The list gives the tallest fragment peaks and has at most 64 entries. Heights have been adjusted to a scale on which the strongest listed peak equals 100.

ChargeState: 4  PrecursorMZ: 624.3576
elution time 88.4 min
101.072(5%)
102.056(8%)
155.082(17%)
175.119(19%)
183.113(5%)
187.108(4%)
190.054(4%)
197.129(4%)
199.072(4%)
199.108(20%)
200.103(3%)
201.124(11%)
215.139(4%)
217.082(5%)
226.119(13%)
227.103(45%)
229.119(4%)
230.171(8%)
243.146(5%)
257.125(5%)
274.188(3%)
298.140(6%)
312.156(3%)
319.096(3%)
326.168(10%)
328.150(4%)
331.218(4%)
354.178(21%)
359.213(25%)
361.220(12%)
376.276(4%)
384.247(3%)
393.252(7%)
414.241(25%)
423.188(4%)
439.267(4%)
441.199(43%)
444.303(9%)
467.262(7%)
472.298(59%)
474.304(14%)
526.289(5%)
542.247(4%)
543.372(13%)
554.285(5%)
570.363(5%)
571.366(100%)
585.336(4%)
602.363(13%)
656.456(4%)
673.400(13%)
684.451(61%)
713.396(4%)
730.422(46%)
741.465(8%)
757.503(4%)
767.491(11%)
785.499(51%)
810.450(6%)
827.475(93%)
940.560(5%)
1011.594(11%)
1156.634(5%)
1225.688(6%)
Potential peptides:
1. (+229.16)-ELVITPEVDLSEIPGAQISVR: firm, 99%
Calculated monoisotopic mass: 2493.3893 Da; Cleavages seen: 17 of 20; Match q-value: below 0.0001; From protein: Titin (Ttn, A2ASS6); Taxon: Mus musculus; Precursor neutral mass: 2493.401 Da; Stretches of unproven order: P6-E7, V8-D9, S11-E12
Fragment annotation: 101.07: immonium Q; 102.06: immonium E; 155.08: internal-PG; 175.12: y1; 183.11: internal-LS-H2O; 187.11: internal-SV; 197.13: internal-IT-H2O; 199.07: internal-SE-H2O; 199.11: internal-TP; 200.10: internal-AQ; 201.12: internal-LS; 215.14: internal-IT; 217.08: internal-SE; 226.12: internal-PGA; 227.10: internal-PE; 229.12: internal-EV; 230.17: tag ion; 257.13: internal-GAQ; 274.19: y2; 328.15: internal-TPE; 331.22: a1; 354.18: internal-PGAQ; 359.21: b1; 361.22: y3; 414.24: y8^2+; 441.20: internal-PEVD; 444.30: a2; 467.26: internal-PGAQI; 472.30: b2; 474.30: y4; 543.37: a3; 554.29: internal-PEVDL; 571.37: b3; 585.34: y5-NH3; 602.36: y5; 656.46: a4; 673.40: y6; 684.45: b4; 713.40: y7-NH3; 730.42: y7; 757.50: a5; 767.49: b5-H2O; 785.50: b5; 810.45: y8-NH3; 827.48: y8; 940.56: y9; 1011.59: b7; 1156.63: y11; 1225.69: b9

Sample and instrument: Origin (species): Mus musculus. The sample: material: skeletal muscle. The digesting enzyme was trypsin. MS instrument: Q Exactive HF.